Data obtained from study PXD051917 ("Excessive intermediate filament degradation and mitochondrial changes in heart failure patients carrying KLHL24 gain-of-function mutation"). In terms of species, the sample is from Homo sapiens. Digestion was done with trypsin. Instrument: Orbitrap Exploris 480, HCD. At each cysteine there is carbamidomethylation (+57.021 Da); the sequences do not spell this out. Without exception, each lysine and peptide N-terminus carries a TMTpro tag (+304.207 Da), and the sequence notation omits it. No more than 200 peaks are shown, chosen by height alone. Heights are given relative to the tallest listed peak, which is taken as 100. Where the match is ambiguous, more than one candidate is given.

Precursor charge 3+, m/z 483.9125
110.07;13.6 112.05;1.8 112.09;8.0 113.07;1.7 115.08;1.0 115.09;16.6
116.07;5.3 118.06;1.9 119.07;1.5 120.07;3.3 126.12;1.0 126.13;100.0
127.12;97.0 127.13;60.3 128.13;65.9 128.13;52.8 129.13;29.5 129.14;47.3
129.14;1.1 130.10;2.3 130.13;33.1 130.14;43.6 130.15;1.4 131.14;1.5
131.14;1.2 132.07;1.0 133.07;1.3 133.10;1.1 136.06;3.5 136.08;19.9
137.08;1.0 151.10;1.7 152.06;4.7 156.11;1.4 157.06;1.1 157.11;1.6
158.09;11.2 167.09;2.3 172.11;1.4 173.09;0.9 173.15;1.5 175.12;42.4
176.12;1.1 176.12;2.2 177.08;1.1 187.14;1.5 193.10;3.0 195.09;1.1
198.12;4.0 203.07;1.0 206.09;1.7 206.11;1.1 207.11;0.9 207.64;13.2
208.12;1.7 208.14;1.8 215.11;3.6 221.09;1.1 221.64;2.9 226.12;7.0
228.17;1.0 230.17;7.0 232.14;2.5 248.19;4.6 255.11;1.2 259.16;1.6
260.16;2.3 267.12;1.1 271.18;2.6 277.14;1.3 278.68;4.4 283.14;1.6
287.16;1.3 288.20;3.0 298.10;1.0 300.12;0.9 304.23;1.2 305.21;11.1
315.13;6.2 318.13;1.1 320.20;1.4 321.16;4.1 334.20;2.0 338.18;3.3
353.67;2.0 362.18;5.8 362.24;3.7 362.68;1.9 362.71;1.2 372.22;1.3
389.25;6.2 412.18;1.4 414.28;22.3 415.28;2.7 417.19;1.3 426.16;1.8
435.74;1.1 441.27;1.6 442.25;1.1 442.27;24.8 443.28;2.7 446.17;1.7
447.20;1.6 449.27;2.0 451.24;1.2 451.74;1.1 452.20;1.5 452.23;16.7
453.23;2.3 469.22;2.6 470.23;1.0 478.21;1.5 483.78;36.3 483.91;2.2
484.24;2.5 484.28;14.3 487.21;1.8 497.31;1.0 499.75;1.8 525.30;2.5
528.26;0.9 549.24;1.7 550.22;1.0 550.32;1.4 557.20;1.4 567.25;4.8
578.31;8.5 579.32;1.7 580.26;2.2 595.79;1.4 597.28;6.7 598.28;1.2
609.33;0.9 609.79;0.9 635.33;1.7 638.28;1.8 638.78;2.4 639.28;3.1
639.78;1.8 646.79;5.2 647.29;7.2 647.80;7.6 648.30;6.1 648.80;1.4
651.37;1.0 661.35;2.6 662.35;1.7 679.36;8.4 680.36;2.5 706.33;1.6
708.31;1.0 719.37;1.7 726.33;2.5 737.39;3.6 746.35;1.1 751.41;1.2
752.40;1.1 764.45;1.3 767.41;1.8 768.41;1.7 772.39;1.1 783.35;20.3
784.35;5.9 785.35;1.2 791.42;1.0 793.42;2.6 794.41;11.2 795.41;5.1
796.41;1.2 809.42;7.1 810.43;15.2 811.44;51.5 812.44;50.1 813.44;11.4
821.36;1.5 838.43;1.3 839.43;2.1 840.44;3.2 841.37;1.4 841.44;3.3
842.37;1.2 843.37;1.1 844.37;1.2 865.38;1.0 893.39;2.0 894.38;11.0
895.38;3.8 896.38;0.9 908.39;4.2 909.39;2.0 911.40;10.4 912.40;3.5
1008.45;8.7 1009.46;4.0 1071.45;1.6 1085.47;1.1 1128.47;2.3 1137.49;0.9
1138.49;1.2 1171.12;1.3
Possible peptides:
#1 HPQGEQMYR, secure, 99%
Modified residues: only the fixed ones
Calculated mass: 1448.7155 Da
Share of listed intensity explained: 60%
Cleavages seen: 8 of 8
Species: Homo sapiens
Explained peaks: y_1 175.12, y_2 338.18, y_3 469.22, y_4 597.28, y_5 726.33, y_6 783.35, y_7 911.40, y_8 1008.45, b_1 442.27, b_1++ 221.64, b_3++ 334.20, b_4++ 362.71, y_1-H2O 157.11, y_1-NH3 158.09, y_2-NH3 321.16, y_3-NH3 452.20, y_4-NH3 580.26, y_5-H2O 708.31, y_7-H2O 893.39, y_7-NH3 894.38, y_7-H2O++ 447.20, a_1 414.28, internal PQG 283.14, internal QGE 315.13, internal PQGE 412.18, internal GEQM 446.17, immonium H 110.07, immonium R-NH3 112.09, immonium Y 136.08, cleaved tag 305.21, reporter 126.12, reporter 126.13, reporter 127.12, reporter 127.13, reporter 128.13, reporter 128.13, reporter 129.13, reporter 129.14, reporter 129.14, reporter 130.13, reporter 130.14, reporter 130.15, reporter 131.14, reporter 131.14, immonium Y isotope 137.08, y_1 isotope 176.12, a_1 isotope 415.28, b_1 isotope 443.28, y_3 isotope 470.23, y_4 isotope 598.28, y_6 isotope 784.35, y_6 2nd isotope 785.35, y_7-NH3 isotope 895.38, y_7-NH3 2nd isotope 896.38, y_7 isotope 912.40, y_8 isotope 1009.46